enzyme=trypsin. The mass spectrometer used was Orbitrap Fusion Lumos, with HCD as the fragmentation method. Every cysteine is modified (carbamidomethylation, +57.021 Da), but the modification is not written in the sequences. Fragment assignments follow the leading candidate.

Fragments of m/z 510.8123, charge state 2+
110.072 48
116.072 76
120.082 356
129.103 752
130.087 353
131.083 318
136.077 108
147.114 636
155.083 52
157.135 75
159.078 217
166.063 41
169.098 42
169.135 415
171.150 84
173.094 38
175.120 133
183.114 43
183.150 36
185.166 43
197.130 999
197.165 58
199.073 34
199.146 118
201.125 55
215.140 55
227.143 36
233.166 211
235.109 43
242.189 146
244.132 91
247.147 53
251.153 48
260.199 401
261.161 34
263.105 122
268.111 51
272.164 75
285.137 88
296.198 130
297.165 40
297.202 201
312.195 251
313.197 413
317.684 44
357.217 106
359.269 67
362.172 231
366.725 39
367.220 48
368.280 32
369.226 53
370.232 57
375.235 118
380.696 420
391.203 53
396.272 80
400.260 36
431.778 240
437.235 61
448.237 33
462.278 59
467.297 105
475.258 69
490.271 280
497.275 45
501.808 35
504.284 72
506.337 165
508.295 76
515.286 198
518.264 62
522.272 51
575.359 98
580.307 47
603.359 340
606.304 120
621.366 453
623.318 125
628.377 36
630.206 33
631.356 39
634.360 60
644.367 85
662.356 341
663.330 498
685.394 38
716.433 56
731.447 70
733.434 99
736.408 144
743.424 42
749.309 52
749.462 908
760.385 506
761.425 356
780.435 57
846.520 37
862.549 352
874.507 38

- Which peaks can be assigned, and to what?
  y1+ +K 147.11; y2+ +L 260.20; y3+ +V 359.27; y4+ +F 506.34; y5+ +D 621.37; y6+ +K 749.46; y6++ 375.24; y7+ +I 862.55; y7++ 431.78; y8++ +A 467.30; b2+ +SA 159.08; b3+ +I 272.16; b4+ +K 400.26; b5+ +D 515.29; b6+ +F 662.36; b7+ +V 761.43; b8+ +L 874.51; y1-H2O+ 129.10; y1-NH3+ 130.09; y2-H2O+ 242.19; y5-H2O+ 603.36; y6-H2O+ 731.45; y6-NH3++ 366.73; b5-H2O+ 497.28; a2+ 131.08; a6+ 634.36; a7+ 733.43; a8+ 846.52; prec-H2O++ 501.81; internal DF-CO 235.11; internal KD 244.13; internal FV 247.15; internal DF 263.11; internal IKD 357.22; internal DFV 362.17; internal KDF 391.20; internal DFVL 475.26; internal KDFV 490.27; internal IKDF 504.28; imm. F 120.08

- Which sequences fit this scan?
  SAIKDFVLK (99%)

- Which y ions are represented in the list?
  y1, y2, y3, y4, y5, y6, y7 and y8.

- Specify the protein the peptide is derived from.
  Protein disulfide-isomerase A4 (PDIA4, P13667), residues 383 to 391.

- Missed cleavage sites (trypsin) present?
  1, after K4.